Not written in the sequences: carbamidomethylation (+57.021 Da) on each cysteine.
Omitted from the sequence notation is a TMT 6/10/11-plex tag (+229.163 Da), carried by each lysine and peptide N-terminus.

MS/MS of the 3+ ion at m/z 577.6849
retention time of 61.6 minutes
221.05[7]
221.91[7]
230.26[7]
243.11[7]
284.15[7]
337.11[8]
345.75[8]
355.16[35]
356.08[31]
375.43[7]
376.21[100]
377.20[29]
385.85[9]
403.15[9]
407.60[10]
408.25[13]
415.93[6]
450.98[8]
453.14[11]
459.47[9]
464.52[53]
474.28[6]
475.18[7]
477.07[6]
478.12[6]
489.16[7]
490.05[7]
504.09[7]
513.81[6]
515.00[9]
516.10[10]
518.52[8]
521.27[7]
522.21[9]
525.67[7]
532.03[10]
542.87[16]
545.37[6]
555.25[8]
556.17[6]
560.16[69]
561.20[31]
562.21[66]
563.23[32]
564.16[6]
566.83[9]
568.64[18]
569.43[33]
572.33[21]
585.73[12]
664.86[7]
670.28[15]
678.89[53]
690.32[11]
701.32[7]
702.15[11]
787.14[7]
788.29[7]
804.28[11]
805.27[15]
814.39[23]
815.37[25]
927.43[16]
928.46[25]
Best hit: MLVQLINQWK (near certain)
Modifications: only the fixed ones
Precursor error: +0.6 ppm
Bond coverage: 7 of 9
Species: Homo sapiens
Neutral mass: 1730.033 Da
Stretches of unproven order: M1-L2, V3-Q4
Explained peaks: y1+ +K (376.21), y2+ +W (562.21), y3+ +Q (690.32), y3++ (345.75), y4+ +N (804.28), y5++ +I (459.47), y6++ +L (516.10), b2+ +ML (474.28), b4+ +VQ (701.32), b5+ +L (814.39), b5++ (408.25), b6+ +I (927.43), b6++ (464.52), b7++ +N (521.27), b8++ +Q (585.73), b3-H2O+ (555.25), y1+ iso1 (377.20), y2+ iso1 (563.23)

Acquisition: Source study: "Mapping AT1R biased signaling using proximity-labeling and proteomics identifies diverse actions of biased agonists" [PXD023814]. The analysed material came from Homo sapiens. Recorded for this sample: material: cells (streptavidin-enriched proximity-labeled proteins); genotype: doxycycline-inducible AT1R-APEX overexpression; extract: biotin-streptavidin enrichment; method: TMT multiplexed labeling, Orbitrap. Digestion was done with trypsin. For these spectra the fragmentation method was CID. Expect fragment mass errors of up to 0.5 m/z.